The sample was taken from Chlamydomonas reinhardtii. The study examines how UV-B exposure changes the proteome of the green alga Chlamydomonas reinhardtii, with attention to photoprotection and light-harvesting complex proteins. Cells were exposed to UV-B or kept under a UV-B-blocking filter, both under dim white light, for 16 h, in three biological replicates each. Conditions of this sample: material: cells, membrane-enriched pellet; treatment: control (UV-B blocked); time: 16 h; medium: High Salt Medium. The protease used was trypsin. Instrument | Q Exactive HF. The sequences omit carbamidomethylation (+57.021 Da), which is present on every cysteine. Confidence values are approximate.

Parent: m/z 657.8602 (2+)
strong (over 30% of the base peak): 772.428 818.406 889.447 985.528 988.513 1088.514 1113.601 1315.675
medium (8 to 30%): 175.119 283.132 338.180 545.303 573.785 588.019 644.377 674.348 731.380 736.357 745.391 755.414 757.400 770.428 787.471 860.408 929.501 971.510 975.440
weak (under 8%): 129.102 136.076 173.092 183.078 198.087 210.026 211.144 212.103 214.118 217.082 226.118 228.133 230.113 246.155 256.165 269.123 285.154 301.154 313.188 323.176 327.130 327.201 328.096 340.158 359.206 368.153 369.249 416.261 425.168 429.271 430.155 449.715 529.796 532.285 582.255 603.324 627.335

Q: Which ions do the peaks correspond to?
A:
* 175.119 = y1
* 532.285 = y6
* 603.324 = y7
* 674.348 = y8
* 731.380 = y9
* 818.406 = y10
* 889.447 = y11
* 988.513 = y12
* 256.165 = b3
* 327.201 = b4
* 214.118 = int. AAA
* 285.154 = int. AAAA
* 313.188 = int. AAAV

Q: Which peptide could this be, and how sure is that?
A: LAAAVASGAAAAAGSR - confident

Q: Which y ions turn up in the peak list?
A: y1, y6, y7, y8, y9, y10, y11 and y12.

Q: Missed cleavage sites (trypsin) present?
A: It has none.

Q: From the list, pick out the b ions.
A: b3 and b4.

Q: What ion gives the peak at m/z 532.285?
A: m/z 532.285 is due to y6, that is, the last 6 residues (AAAGSR), charge 1+.